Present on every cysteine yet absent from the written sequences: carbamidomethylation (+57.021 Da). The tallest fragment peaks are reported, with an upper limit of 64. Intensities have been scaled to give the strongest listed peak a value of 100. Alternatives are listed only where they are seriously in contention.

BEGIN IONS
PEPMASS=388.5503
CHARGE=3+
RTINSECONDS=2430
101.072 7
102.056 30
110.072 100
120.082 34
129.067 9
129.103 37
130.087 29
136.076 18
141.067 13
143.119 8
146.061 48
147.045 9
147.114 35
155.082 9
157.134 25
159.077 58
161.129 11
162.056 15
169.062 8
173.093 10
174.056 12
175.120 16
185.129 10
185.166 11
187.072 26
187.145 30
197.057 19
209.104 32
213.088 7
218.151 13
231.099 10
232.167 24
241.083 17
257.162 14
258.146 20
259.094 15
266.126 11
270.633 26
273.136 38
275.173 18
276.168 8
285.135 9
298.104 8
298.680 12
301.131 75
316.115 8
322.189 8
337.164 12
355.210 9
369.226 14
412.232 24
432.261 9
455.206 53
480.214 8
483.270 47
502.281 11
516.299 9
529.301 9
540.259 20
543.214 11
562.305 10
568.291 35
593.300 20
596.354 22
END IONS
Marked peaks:
110.072 → immonium H
301.131 → b2
455.206 → b4
483.270 → y4
273.136 → a2
129.103 → y1-H2O
568.291 → b5
147.114 → y1
209.104 → internal AH
130.087 → y1-NH3
157.134 → internal LA-CO
412.232 → y3
596.354 → y5
258.146 → y2-NH3
275.173 → y2
136.076 → immonium Y
257.162 → y2-H2O
337.164 → internal AHQ
298.680 → y5 2+
266.126 → internal HQ
185.129 → internal LA
432.261 → y8 2+
155.082 → internal PG
322.189 → internal LAH
101.072 → immonium Q
Rank 1: HYPGLLAHQK
Posterior probability: 99%
PTMs: none; Formula: C54H82N16O13; Matched intensity: 53%; Protein match: Mucin-7 (MUC7, Q8TAX7); Protein positions: 47-56; Species: Homo sapiens; Neutral mass: 1162.629 Da; Order taken from the database: H1-Y2, P3-G4

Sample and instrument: The sample analysed here came from Homo sapiens. Sample conditions: material: saliva; clinical group: healthy; fraction: 3. Fragmentation = HCD.